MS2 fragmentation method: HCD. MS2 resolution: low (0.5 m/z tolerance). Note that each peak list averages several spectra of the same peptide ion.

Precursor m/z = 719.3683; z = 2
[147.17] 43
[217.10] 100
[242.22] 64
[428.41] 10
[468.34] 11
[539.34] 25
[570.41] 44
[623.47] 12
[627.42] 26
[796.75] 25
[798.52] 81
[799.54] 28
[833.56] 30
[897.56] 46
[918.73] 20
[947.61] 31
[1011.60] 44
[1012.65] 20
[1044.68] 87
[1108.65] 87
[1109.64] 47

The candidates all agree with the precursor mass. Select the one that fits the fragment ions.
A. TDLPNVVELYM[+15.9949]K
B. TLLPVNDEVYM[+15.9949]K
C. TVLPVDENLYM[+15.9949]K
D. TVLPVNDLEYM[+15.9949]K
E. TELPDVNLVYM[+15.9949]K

Final answer: A, TDLPNVVELYM[+15.9949]K. b and y ions matched in the spectrum: 7 for A, 1 for B, 2 for C, 1 for D and 1 for E.

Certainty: confident, 99%
Peaks accounted for: 147.17 y1, 217.10 b2, 570.41 y4, 623.47 b6-NH3, 798.52 y6, 799.54 y6 isotope, 897.56 y7, 1011.60 y8, 1012.65 y8 isotope, 1108.65 y9, 1109.64 y9 isotope